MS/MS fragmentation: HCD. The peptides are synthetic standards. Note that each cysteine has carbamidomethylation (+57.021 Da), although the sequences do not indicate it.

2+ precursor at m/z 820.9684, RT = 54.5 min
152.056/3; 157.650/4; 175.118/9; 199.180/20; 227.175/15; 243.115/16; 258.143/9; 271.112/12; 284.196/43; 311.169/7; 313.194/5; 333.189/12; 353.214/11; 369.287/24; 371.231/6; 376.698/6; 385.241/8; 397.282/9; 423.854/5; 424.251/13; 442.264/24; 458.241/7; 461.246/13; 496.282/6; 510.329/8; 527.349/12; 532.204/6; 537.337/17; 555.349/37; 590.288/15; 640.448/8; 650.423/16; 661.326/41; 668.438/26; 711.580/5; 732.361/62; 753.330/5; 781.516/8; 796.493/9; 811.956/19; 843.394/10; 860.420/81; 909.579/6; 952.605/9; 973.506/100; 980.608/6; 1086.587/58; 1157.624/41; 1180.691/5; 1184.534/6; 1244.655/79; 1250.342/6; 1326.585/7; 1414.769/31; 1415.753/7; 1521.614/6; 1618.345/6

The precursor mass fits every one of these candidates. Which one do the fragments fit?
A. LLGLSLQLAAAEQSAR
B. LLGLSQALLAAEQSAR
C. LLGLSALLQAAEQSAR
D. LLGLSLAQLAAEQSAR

The answer is C.

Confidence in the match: confident, 99%
Peak identities: 175.118: y1 | 333.189: y3 | 461.246: y4 | 590.288: y5 | 661.326: y6 | 732.361: y7 | 860.420: y8 | 973.506: y9 | 1086.587: y10 | 1157.624: y11 | 1244.655: y12 | 1414.769: y14 | 227.175: b2 | 284.196: b3 | 397.282: b4 | 555.349: b6 | 668.438: b7 | 781.516: b8 | 909.579: b9 | 980.608: b10 | 1180.691: b12 | 843.394: y8-NH3 | 537.337: b6-H2O | 650.423: b7-H2O | 199.180: a2 | 369.287: a4 | 811.956: parent-H2O++ | 258.143: GLS internal | 371.231: LGLS internal | 385.241: LSAL internal